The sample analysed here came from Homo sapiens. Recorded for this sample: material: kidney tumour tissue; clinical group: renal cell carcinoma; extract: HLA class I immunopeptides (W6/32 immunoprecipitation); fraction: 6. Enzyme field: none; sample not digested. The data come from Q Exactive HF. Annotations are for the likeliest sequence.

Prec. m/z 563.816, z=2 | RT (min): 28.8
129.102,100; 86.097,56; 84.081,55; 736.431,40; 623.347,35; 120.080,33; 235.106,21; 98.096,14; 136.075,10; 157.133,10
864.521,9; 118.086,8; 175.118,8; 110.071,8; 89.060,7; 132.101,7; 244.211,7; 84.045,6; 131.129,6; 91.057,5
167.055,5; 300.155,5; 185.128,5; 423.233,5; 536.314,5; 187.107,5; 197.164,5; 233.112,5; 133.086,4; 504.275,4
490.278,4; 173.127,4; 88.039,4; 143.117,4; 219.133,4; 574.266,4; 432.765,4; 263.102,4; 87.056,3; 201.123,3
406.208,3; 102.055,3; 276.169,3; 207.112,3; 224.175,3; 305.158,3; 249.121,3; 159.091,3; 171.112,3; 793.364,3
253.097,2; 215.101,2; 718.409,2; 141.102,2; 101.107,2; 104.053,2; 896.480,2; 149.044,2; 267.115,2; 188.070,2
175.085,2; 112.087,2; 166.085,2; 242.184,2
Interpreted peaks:
175.118 → y1
423.233 → y3
536.314 → y4
623.347 → y5
736.431 → y6
864.521 → y7
432.765 → y7²⁺
263.102 → b2
504.275 → b4
305.158 → y2-NH3
406.208 → y3-NH3
718.409 → y6-H2O
88.039 → a1
235.106 → a2
84.081 → imm K-NH3
86.097 → imm L/I
101.107 → imm K
112.087 → imm R-NH3
120.080 → imm F
Sequences that fit: {"DFKLSITFR": "98%"}
Elemental formula: C53H83N13O14
Share of listed intensity explained: 50%
Protein match: Coagulation factor XIII A chain (F13A1, P00488)
Residues: 533-541
Organism: Homo sapiens
Precursor neutral mass: 1125.617 Da